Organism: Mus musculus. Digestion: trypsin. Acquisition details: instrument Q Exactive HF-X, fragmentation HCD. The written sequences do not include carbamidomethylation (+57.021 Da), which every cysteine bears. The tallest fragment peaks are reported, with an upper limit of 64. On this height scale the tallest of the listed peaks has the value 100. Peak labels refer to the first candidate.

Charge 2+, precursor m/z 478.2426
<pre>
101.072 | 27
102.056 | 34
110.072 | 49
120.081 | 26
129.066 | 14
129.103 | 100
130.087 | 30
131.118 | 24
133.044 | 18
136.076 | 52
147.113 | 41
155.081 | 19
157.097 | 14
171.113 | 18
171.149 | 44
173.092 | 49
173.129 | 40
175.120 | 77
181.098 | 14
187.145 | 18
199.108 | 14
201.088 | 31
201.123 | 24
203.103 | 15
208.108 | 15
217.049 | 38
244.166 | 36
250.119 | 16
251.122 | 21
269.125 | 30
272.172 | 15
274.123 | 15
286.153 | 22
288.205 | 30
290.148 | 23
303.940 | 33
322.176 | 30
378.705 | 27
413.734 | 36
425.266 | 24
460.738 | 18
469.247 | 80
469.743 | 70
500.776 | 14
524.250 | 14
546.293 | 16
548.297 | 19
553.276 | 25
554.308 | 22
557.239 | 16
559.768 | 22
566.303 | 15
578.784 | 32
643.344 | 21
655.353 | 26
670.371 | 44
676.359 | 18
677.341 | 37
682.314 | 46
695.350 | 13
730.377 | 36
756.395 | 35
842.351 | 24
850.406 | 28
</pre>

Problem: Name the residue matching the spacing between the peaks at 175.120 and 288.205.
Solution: The gap comes to 113.085. The residue that fits is leucine or isoleucine (L/I), residue mass 113.084.

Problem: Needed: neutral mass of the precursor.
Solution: Neutral mass = 2 × (m/z − 1.00728) = 954.471 Da.

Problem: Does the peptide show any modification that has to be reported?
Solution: Nope.

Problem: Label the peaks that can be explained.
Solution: 175.120 y1 +R | 288.205 y2 +L | 546.293 y4 +EE | 643.344 y5 +P | 322.176 y5++ | 730.377 y6 +S | 208.108 b2-H2O | 101.072 a1 | 469.247 prec-H2O++ | 102.056 immonium E

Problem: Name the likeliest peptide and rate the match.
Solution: QPSPEELR, good, 90%

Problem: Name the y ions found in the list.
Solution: y1, y2, y4, y5 and y6.

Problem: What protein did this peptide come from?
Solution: Protein PRRC2C (Prrc2c, Q3TLH4), residues 499 to 506.

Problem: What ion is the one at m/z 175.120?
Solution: m/z 175.120 is due to y1, that is, the last residue (R), charge 1+.

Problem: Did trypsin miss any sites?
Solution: None.